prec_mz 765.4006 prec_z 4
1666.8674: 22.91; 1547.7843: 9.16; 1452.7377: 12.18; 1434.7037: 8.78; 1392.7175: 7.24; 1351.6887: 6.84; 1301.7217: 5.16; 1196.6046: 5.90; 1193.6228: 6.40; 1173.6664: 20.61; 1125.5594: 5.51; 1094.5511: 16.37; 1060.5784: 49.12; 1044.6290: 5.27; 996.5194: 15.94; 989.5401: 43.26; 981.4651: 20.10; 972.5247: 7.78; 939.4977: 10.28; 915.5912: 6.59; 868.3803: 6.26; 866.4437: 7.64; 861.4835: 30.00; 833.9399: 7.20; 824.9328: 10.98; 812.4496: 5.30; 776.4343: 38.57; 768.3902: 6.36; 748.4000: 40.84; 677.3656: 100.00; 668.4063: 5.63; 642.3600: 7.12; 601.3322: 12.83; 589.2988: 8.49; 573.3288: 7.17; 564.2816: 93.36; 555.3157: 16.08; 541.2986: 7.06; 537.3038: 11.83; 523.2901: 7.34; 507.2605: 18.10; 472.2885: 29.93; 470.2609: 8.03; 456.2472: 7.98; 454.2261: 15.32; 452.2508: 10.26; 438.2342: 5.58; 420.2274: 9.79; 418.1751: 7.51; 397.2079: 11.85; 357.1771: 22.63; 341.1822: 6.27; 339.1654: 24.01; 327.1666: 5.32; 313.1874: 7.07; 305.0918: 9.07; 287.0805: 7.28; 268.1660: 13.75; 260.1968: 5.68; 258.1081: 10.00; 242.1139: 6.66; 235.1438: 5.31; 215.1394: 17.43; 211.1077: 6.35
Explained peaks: 260.1968 (y2+ +IK); 420.2274 (y3+ +C(cam)); 507.2605 (y4+ +S); 564.2816 (y5+ +G); 677.3656 (y6+ +I); 776.4343 (y7+ +V); 939.4977 (y8+ +Y); 996.5194 (y9+ +G); 1125.5594 (y10+ +E); 1196.6046 (y11+ +A); 1392.7175 (y13+ +PV); 215.1394 (b2+ +TL); 573.3288 (b6+); 1666.8674 (b17+); 833.9399 (b17++); 456.2472 (b5-H2O+); 555.3157 (b6-H2O+); 768.3902 (b16-H2O++); 824.9328 (b17-H2O++); 258.1081 (int AEG); 268.1660 (int PVA); 287.0805 (int GSC(cam)-H2O); 305.0918 (int GSC(cam)); 357.1771 (int VAEG); 397.2079 (int PVAE); 418.1751 (int IGSC(cam))
ID: TLTGTVIDSGDGVTHVIPVAEGYVIGSC(cam)IK
Confidence in the match: 0.90
Modified residues: carbamidomethylation on C28
Molecular formula: C134H220N34O45S
Matched intensity: 50%
Bond coverage: 13 of 29
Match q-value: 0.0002
Precursor neutral mass: 3057.573 Da
Order not shown by the fragments: T1-L2, T3-V6, I7-I17, P18-V19, I29-K30

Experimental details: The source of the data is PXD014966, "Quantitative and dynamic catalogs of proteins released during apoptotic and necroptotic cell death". In terms of species, the sample is from Homo sapiens. Sample conditions: time: 1 h; method: label-free. Protease: trypsin. Fragmentation technique: HCD.